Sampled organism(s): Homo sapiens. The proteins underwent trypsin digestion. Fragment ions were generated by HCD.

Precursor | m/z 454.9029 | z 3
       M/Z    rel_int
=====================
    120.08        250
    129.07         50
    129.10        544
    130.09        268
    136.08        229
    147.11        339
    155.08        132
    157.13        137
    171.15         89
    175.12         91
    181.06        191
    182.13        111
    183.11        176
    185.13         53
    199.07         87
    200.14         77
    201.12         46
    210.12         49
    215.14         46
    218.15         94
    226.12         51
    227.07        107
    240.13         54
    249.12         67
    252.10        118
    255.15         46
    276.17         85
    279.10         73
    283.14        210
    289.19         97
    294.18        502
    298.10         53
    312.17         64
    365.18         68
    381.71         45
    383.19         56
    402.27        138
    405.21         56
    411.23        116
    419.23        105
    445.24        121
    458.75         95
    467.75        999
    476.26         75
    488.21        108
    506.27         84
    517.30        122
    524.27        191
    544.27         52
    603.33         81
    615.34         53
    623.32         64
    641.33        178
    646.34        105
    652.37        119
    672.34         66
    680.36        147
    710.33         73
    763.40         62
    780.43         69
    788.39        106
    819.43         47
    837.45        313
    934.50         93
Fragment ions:
147.11	y1
294.18	y2
524.27	y4
652.37	y5
780.43	y6
837.45	y7
419.23	y7++
934.50	y8
467.75	y8++
129.10	y1-H2O
130.09	y1-NH3
276.17	y2-H2O
405.21	y3-H2O
506.27	y4-H2O
763.40	y6-NH3
381.71	y6-H2O++
819.43	y7-H2O
458.75	y8-H2O++
227.07	b2-H2O
298.10	b3-H2O
155.08	PG internal
157.13	AL-CO internal
185.13	AL internal
283.14	PGQ internal
411.23	PGQK internal
641.33	PGQKTE internal
120.08	immonium F
Potential peptides:
1) EDALPGQKTEFK | 99%
Mods: none; Theoretical neutral mass: 1361.6827 Da; Error: +3.1 ppm; Protein: Basigin (BSG, P35613); Observed mass: 1361.687 Da